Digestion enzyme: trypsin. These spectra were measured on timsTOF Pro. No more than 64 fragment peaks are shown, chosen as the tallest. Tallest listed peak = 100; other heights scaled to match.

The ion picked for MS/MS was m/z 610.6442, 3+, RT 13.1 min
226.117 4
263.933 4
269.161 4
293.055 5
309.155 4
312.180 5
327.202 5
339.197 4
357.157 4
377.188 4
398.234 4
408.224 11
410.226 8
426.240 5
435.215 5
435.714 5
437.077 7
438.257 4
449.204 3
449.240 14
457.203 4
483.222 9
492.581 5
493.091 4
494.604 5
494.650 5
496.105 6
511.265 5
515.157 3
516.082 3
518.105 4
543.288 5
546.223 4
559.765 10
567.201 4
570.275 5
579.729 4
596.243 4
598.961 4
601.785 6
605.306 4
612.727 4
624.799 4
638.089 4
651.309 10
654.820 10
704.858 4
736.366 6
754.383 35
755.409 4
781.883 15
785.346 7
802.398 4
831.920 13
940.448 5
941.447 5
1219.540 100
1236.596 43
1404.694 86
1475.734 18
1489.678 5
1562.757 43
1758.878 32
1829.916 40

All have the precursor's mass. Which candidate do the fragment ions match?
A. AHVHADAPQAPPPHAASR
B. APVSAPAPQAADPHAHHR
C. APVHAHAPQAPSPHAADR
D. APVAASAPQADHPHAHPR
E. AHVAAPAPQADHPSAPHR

B fits best. Tally of matched b and y ions: 1 for A, 13 for B, 4 for C, 4 for D and 2 for E.

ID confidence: firm, 99%
Interpreted peaks: 226.12 -> int. PQ, 312.18 -> y2, 408.22 -> b5-H2O, 426.24 -> b5, 435.22 -> y7^2, 435.71 -> y7^2 isotope, 449.24 -> y3, 483.22 -> int. HAHH, 570.28 -> y10^2, 754.38 -> y6, 781.88 -> y15^2, 802.40 -> b9-NH3, 940.45 -> y8, 941.45 -> y8 isotope, 1236.60 -> y11, 1404.69 -> y13, 1475.73 -> y14, 1562.76 -> y15, 1758.88 -> y17, 1829.92 -> parent